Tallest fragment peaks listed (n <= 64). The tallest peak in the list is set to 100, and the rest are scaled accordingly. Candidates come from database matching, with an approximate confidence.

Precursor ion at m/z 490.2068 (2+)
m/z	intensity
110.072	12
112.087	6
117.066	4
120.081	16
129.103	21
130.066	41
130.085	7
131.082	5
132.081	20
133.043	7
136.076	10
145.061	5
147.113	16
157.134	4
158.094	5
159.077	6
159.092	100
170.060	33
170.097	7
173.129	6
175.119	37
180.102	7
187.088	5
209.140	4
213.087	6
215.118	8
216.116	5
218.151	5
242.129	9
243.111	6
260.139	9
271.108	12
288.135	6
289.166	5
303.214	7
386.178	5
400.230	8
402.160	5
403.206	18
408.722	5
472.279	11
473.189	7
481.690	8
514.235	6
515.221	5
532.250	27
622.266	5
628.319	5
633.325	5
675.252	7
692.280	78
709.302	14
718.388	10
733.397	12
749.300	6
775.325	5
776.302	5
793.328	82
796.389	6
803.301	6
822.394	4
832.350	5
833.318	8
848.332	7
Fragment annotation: y1 = 175.119, y2 = 289.166, y3 = 403.206, y4 = 532.250, y5 = 692.280, y6 = 793.328, b2 = 288.135, y1-NH3 = 158.094, y3-NH3 = 386.178, y4-H2O = 514.235, y4-NH3 = 515.221, y5-NH3 = 675.252, y6-H2O = 775.325, y6-NH3 = 776.302, a2 = 260.139, precursor-NH3(2+) = 481.690, imm(R-NH3) = 112.087, imm(C(cam)) = 133.043, imm(W) = 159.092
Leading candidate: WTC[+57.0215]ENNR
Match probability: 0.99
Runners-up: n/a
Modifications: carbamidomethylation on C3
Molecular formula: C39H58N14O14S
Monoisotopic mass: 978.3978 Da
Precursor mass error: +1.3 ppm
Bonds covered: 6 of 6
Precursor neutral mass: 978.399 Da
Residues the ladder does not order: none

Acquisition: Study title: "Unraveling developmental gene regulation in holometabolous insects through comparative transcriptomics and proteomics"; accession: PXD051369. Derived from Bombyx mori. Conditions of this sample: material: whole animal; time: pupa, day 3 post-pupation; stage: pupa. Proteins were subjected to digestion with trypsin. Setup: Orbitrap Exploris 480, HCD.